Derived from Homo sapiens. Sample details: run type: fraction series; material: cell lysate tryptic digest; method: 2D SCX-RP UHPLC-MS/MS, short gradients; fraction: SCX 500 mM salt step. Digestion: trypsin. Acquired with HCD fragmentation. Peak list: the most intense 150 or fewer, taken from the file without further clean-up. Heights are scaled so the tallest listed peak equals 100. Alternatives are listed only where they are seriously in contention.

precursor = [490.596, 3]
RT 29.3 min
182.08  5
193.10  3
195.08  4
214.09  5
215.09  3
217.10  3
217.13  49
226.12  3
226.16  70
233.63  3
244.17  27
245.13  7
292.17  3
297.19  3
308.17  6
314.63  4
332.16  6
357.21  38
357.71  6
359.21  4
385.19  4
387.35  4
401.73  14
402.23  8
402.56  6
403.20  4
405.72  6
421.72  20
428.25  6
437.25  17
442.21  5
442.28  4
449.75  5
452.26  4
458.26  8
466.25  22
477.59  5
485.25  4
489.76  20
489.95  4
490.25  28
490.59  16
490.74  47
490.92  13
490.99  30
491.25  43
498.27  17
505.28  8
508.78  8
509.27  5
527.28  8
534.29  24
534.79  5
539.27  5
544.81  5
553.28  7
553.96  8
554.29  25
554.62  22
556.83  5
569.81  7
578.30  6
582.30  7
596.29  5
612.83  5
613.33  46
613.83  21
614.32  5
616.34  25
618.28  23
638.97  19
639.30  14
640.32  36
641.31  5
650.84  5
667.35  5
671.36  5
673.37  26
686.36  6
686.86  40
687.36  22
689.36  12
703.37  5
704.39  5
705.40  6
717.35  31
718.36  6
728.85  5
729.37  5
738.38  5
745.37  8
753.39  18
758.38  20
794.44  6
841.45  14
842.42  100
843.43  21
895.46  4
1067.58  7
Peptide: PFSAPKPQ(+0.98)TSPSPK, probability 99%
Matched intensity: 40%
Backbone bonds with an ion: 9 of 13
Protein match: Adenylyl cyclase-associated protein 1 (CAP1, Q01518)
Residues: 299-312
Organism: Homo sapiens
Precursor neutral mass: 1468.766 Da
Order not fixed by the main ion series: P5-K6, T9-S10, P11-S12, P13-K14
Ions assigned:
- a2, 217.13
- y2-H2O, 226.16
- y2, 244.17
- b2, 245.13
- int APK, 297.19
- b3, 332.16
- b4-H2O, 385.19
- b4, 403.20
- y8^2+, 421.72
- y4, 428.25
- p^3+, 490.59
- p^3+ M+1, 490.92
- y10^2+, 534.29
- y10^2+ M+1, 534.79
- y11^2+, 569.81
- y12^2+, 613.33
- y12^2+ M+1, 613.83
- y6, 616.34
- y13^2+, 686.86
- y13^2+ M+1, 687.36
- y7, 745.37
- y8, 842.42
- y8 M+1, 843.43
- y10, 1067.58